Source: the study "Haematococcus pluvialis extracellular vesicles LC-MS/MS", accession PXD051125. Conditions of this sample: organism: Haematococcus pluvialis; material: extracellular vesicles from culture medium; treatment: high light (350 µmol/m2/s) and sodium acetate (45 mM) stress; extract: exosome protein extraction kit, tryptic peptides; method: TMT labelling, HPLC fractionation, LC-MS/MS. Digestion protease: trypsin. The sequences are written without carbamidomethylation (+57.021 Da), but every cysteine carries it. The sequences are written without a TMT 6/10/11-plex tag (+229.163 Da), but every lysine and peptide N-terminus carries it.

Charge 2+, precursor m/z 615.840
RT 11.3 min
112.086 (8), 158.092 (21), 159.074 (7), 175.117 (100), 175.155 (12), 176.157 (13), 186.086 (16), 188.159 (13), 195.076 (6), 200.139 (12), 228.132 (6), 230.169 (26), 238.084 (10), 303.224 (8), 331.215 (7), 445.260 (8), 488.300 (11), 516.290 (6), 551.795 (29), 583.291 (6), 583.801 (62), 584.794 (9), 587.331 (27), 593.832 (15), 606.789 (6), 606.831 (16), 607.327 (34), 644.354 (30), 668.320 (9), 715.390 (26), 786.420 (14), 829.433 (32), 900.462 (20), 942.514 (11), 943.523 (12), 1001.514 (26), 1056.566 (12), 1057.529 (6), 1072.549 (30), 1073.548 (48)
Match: TNAAGANLNR, confident
Share of listed intensity explained: 60%
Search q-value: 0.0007
Protein match: Peptidase_M14 domain-containing protein (HaLaN_16600, A0A699ZAD6)
Residues: 224-233
Measured neutral mass: 1229.665 Da
Order taken from the database: none
Annotation: 175.117 y1, 607.327 parent-NH3++, 829.433 b7, 644.354 b5, 587.331 b4, 230.169 cleaved tag, 715.390 b6, 158.092 y1-NH3, 900.462 y9, 186.086 NA internal, 606.831 parent-H2O++, 786.420 y8, 1056.566 b9, 200.139 NL-CO internal, 943.523 b8 isotope, 942.514 b8, 488.300 a3, 303.224 a1, 445.260 b2, 112.086 immonium R-NH3, 331.215 b1, 228.132 NL internal, 516.290 b3